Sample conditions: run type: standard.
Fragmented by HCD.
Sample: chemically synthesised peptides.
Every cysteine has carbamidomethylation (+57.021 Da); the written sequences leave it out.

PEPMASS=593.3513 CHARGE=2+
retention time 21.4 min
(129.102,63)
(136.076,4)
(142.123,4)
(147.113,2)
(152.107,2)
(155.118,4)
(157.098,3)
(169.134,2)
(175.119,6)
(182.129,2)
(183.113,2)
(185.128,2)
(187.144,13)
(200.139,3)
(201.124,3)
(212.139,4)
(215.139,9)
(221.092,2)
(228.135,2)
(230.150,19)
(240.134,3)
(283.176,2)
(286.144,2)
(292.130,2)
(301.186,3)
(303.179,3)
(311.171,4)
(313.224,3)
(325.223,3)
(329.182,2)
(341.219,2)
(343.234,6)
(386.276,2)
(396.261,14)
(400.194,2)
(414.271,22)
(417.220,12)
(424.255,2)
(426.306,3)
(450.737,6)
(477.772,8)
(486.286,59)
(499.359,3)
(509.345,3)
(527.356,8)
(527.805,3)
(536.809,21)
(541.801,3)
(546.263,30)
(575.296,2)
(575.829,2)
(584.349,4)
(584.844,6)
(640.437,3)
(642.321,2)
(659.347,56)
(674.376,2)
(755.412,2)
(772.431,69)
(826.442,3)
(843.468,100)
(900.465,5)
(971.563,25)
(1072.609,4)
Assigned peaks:
843.468	y7
772.431	y6
486.286	y8^2
659.347	y5
546.263	y4
971.563	y8
414.271	b4
536.809	y9^2
230.150	TK internal
396.261	b4-H2O
187.144	a2
417.220	y3
215.139	b2
477.772	y8-NH3^2
527.356	b5
175.119	y1
343.234	b3
1072.609	y9
212.139	TK-H2O internal
584.349	parent-H2O^2
325.223	b3-H2O
509.345	b5-H2O
826.442	y7-NH3
313.224	KAL internal
527.805	y9-H2O^2
200.139	KA internal
301.186	TKA internal
499.359	a5
303.179	y2
426.306	KALL internal
640.437	b6
400.194	y3-NH3
386.276	a4
283.176	TKA-H2O internal
185.128	AL internal
755.412	y6-NH3
642.321	y5-NH3
Sequences that fit: {"LTKALLENQR": "99%"}
Mods: none
Measured neutral mass: 1184.688 Da
Order not fixed by the main ion series: none